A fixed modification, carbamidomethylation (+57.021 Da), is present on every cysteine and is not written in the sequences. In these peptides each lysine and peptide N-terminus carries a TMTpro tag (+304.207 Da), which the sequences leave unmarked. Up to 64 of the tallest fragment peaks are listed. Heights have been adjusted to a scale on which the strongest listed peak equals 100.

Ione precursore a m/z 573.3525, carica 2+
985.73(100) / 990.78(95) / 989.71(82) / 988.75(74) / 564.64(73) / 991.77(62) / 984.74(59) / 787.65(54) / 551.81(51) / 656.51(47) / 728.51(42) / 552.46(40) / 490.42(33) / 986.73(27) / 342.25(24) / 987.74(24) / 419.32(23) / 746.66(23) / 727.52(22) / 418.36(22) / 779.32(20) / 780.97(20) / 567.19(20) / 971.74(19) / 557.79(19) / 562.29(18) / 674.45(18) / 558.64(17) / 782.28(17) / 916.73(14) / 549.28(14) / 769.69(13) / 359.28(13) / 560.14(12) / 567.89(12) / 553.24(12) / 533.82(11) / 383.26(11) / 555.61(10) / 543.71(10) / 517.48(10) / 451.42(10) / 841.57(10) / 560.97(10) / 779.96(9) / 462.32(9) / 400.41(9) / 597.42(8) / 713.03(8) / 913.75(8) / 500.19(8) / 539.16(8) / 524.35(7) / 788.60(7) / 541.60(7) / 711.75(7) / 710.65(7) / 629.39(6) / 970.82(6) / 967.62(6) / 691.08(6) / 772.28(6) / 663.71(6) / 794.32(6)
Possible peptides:
1. QGLALSPR (0.80)
Observed mass: 1144.690 Da
Peak assignments: [(342.25, "y3-NH3"), (359.28, "y3"), (462.32, "a2"), (490.42, "b2"), (564.64, "precursor-H2O^2"), (656.51, "y6"), (674.45, "b4"), (769.69, "b5-H2O"), (787.65, "b5"), (788.60, "b5 iso1"), (971.74, "b7")]

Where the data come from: Species of origin: Homo sapiens. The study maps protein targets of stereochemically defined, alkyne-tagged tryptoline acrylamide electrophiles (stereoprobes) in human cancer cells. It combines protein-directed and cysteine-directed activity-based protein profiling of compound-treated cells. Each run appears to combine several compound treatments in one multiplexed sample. Human cancer cells treated with alkynylated stereoprobes; labelled proteins enriched and analysed by multiplexed chemoproteomic LC-MS/MS on Orbitrap Fusion/Eclipse. Conditions of this sample: strain: Ramos; material: cells. Digestion: trypsin. The experiment used CID for fragmentation. Fragment tolerance: 0.5 m/z.